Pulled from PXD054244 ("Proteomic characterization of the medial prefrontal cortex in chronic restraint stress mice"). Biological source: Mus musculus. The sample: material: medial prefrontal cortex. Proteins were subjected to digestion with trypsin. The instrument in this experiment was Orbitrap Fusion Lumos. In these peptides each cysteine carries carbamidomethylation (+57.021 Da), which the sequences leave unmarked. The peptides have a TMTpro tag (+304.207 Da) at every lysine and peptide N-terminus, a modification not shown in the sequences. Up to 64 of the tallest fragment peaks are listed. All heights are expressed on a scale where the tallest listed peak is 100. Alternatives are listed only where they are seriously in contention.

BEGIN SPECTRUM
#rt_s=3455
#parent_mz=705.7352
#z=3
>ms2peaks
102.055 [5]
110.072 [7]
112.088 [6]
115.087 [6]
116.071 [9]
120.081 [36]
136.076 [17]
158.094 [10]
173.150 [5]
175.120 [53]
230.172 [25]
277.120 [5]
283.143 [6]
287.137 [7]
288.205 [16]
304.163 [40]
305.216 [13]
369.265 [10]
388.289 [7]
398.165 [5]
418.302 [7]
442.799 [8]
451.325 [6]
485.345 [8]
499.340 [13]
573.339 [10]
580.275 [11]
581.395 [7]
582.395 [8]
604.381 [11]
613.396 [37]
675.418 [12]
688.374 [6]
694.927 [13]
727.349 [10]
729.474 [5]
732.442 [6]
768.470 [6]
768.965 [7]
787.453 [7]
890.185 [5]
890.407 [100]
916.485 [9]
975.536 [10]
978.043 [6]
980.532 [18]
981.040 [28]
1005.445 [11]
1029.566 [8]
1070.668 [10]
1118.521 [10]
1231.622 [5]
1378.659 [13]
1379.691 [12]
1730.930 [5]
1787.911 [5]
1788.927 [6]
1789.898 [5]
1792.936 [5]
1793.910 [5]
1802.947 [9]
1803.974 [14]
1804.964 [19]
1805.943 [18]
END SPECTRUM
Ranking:
* KFILDYFFEER (99%)
Modified residues: only the fixed ones | Elemental formula: C90[13C]14H153N17[15N]4O25 | Monoisotopic mass: 2114.1698 Da | Backbone bonds with an ion: 9 of 10 | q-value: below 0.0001 | Protein: Copine-8 (Cpne8, Q9DC53) | Species: Mus musculus | Precursor neutral mass: 2114.184 Da | Order not fixed by the main ion series: F8-E9
Peaks accounted for:
- 102.055: imm(E)
- 112.088: imm(R-NH3)
- 120.081: imm(F)
- 136.076: imm(Y)
- 158.094: y1-NH3
- 175.120: y1
- 277.120: int(FE)
- 287.137: y2-NH3
- 304.163: y2
- 305.216: whole tag
- 369.265: b1++
- 442.799: b2++
- 499.340: b3++
- 580.275: y4
- 613.396: b5++
- 694.927: b6++
- 727.349: y5
- 768.470: b7++
- 768.965: b7++ iso1
- 890.407: y6
- 1005.445: y7
- 1118.521: y8
- 1378.659: y10